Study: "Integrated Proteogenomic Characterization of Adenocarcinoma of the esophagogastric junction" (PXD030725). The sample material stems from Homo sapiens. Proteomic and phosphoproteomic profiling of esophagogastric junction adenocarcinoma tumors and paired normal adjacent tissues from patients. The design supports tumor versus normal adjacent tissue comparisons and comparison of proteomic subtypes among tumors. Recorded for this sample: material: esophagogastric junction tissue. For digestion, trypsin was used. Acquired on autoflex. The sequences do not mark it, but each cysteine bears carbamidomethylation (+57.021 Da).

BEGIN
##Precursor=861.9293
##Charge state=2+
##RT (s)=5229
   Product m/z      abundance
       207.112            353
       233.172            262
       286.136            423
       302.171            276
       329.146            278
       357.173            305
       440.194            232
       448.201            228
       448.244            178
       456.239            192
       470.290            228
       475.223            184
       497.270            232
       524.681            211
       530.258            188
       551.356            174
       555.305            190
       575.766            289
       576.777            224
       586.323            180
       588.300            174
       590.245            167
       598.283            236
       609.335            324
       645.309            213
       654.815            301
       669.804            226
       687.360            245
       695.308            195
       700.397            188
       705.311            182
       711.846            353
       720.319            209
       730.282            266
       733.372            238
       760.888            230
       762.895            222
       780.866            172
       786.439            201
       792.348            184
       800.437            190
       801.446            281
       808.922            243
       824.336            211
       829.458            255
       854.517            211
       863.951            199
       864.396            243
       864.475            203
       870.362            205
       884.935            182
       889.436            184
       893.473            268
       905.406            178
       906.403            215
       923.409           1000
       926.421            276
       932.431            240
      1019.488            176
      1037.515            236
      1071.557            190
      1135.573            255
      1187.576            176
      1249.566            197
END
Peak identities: 207.112 = a2; 286.136 = y3-NH3; 456.239 = y5-NH3; 588.300 = y6; 687.360 = y7; 695.308 = b6; 800.437 = y8; 824.336 = b7; 905.406 = b8-H2O; 923.409 = b8; 1135.573 = b10
Best candidate: SFDPFTEVIVDGIVAN, about even, 55%